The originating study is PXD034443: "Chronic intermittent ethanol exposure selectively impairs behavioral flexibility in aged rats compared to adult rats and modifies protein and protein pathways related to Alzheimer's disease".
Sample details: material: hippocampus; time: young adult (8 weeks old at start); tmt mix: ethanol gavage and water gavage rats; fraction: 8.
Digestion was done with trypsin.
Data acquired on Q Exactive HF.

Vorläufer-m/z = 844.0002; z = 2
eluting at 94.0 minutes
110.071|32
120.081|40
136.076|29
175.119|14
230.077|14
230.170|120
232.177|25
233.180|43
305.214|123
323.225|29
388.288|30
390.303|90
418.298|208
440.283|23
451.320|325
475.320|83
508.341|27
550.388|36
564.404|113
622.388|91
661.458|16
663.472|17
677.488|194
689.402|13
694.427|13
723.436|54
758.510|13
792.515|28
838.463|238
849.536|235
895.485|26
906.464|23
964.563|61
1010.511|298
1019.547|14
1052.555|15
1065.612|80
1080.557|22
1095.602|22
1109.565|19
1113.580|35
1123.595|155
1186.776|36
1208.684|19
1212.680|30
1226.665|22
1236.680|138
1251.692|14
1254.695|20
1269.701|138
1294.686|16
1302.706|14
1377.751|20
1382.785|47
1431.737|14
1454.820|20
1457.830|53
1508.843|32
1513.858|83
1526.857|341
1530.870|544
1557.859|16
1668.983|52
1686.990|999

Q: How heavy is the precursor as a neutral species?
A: 1685.986 Da. Working: subtract the proton mass 1.00728 from the m/z, then multiply by 2.

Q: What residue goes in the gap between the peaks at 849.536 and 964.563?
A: The step is 115.027; aspartate (D) has residue mass 115.027 and matches it.

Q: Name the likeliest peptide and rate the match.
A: (tmtpro)-LGFTDGDLLK(tmtpro)
Estimated confidence: secure, 99%

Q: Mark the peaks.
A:
mz,ion
120.081,immonium F
305.214,tag ion
390.303,a1
418.298,b1
451.320,y1
475.320,b2
564.404,y2
622.388,b3
677.488,y3
723.436,b4
792.515,y4
838.463,b5
849.536,y5
895.485,b6
964.563,y6
1010.511,b7
1065.612,y7
1095.602,a8
1123.595,b8
1208.684,a9
1212.680,y8
1236.680,b9
1251.692,y9-H2O
1269.701,y9
1686.990,precursor

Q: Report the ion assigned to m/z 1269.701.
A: m/z 1269.701 corresponds to y9, i.e. the last 9 residues (GFTDGDLLK), charge 1+.

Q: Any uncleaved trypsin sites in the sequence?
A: No missed sites.